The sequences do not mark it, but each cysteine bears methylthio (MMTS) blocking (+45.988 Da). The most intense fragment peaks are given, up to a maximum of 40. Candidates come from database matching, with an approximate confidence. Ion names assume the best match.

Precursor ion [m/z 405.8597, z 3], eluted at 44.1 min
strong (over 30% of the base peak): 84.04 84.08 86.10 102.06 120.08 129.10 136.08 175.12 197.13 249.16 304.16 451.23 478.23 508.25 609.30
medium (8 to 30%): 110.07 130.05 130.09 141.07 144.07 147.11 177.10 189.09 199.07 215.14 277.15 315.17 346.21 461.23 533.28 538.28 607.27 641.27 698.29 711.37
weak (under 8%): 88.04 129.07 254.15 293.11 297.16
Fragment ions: y1+ (175.12); y2+ (304.16); y3+ (451.23); y4+ (508.25); y5+ (609.30); b3+ (315.17); b4+ (478.23); b5+ (607.27); b3-H2O+ (297.16); imm. E-H2O (84.04); imm. K-NH3 (84.08); imm. E (102.06); imm. F (120.08); imm. Y (136.08)
Rank 1: KGEYETGFER
Probability: 0.99
Formula: C53H78N14O19
Monoisotopic mass: 1214.5568 Da
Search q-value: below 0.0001
Organism: Saccharomyces cerevisiae
Precursor neutral mass: 1214.557 Da
Order taken from the database: K1-E3

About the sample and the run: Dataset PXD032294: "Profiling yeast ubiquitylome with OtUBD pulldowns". The sample material stems from Saccharomyces cerevisiae. Yeast grown in YPD to mid-log phase and lysed by cryogrinding with NEM. Lysate was native or urea-denatured, then pulled down with OtUBD or control resin and eluted with glycine pH 2.5. Proteins were MMTS-alkylated, trypsin-digested and analysed by LC-MS/MS on a Q Exactive. Recorded for this sample: material: whole cell lysate, affinity pulldown eluate; medium: YPD; time: mid-exponential phase. Peptides were produced with trypsin as the protease. Note that the instrument was Q Exactive.